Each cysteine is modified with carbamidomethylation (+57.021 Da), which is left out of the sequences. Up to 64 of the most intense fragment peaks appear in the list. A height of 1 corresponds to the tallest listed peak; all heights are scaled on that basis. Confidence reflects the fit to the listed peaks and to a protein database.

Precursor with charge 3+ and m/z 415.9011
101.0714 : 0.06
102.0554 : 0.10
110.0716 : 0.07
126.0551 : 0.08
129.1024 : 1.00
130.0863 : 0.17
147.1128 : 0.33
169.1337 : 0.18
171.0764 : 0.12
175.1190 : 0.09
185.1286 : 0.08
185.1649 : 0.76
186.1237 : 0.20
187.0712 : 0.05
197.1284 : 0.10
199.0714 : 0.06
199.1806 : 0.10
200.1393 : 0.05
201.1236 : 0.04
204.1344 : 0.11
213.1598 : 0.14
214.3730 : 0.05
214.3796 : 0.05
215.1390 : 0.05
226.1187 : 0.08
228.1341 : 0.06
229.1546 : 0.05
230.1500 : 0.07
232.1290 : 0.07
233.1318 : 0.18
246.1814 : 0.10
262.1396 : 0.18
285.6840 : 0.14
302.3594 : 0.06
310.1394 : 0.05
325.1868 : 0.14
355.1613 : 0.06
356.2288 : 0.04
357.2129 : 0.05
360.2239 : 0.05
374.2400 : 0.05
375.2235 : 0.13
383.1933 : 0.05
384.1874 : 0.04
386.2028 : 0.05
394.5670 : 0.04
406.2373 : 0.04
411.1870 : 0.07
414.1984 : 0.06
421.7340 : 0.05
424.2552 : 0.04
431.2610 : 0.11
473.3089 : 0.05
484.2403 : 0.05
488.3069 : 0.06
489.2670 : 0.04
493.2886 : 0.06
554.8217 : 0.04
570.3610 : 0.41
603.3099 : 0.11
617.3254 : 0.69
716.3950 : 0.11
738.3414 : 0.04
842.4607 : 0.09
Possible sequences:
- M(ox)LGETKPVQVK | very high
Share of listed intensity explained: 41%
Cleavages seen: 6 of 10
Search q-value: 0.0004
Precursor neutral mass: 1244.681 Da
Termini: one end was not made by the enzyme
Order not shown by the fragments: M1-L2, G3-K6
Labelled peaks:
- y_1, 147.1128
- y_2, 246.1814
- y_3, 374.2400
- y_4, 473.3089
- y_5, 570.3610
- y_5++, 285.6840
- y_9++, 493.2886
- y_1-H2O, 129.1024
- y_1-NH3, 130.0863
- y_2-NH3, 229.1546
- y_3-H2O, 356.2288
- y_3-NH3, 357.2129
- b_2-CH4SO, 197.1284
- b_4-CH4SO, 383.1933
- b_5-CH4SO, 484.2403
- a_2, 233.1318
- precursor-CH4SO+++, 394.5670
- int. PVQ, 325.1868
- int. PVQV, 424.2552
- imm(Q), 101.0714
- imm(E), 102.0554

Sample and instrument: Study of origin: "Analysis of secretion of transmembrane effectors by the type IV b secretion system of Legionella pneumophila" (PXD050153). The sample was taken from Legionella pneumophila. Protein cleavage by trypsin. Measured on Q Exactive (HCD).